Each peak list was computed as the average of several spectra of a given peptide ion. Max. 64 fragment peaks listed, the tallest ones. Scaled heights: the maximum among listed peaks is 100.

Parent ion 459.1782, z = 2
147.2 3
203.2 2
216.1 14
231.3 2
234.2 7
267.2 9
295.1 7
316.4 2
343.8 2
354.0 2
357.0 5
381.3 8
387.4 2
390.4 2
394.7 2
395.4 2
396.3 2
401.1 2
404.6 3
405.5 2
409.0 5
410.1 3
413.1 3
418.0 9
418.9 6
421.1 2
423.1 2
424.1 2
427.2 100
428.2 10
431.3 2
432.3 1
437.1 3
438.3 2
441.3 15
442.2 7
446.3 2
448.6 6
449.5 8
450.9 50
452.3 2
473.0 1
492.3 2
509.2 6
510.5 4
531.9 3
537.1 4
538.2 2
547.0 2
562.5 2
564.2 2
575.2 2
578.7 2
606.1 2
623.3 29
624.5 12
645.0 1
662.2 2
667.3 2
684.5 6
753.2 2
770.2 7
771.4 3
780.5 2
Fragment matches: 147.2: y1, 234.2: y2, 509.2: y4, 623.3: y5, 770.2: y6, 295.1: b2, 216.1: y2-H2O, 667.3: b5-NH3, 267.2: a2, 381.3: a3
Proposed peptides:
1) M[Oxidation]FNC[Carbamidomethyl]DSK, 99%
Chemical formula: C36H56N10O14S2; Explained intensity: 22%; Cleavages seen: 5 of 6; Order not shown by the fragments: C4-D5

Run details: The sample was prepared from Rattus norvegicus. The fragments were produced by CID. MS2 resolution: low (0.5 m/z tolerance).